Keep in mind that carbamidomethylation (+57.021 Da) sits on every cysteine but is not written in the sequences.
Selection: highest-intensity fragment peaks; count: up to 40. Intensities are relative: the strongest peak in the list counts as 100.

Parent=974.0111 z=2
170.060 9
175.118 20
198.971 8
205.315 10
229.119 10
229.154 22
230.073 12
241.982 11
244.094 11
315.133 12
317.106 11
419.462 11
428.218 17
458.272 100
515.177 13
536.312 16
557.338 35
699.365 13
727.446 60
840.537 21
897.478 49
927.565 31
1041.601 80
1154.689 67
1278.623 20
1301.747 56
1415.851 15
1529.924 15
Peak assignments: {"y1 +R": 175.118, "y4 +PSV": 458.272, "y5 +V": 557.338, "y7 +GI": 727.446, "y8 +I": 840.537, "y9 +S": 927.565, "y10 +N": 1041.601, "y11 +I": 1154.689, "y12 +F": 1301.747, "b5-H2O": 515.177, "int. DL": 229.119}
Possible peptides:
  TDNSDLFINSIGIVPSVR 99%
Mods: none | Error: -1.7 ppm | Matched intensity: 65% | Bonds covered: 9 of 17 | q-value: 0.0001 | Protein match: Prenylcysteine oxidase 1 (PCYOX1, Q9UHG3) | Organism: Homo sapiens | Neutral mass: 1946.008 Da | Order not shown by the fragments: T1-L6, G12-I13, P15-V17

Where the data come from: Organism of origin: Homo sapiens. Sample conditions: material: retinal pigment epithelium, organelle-enriched fraction; clinical group: early AMD (Minnesota Grading System stage 2). Protein digestion was performed with trypsin. Which instrument? Orbitrap Fusion Lumos.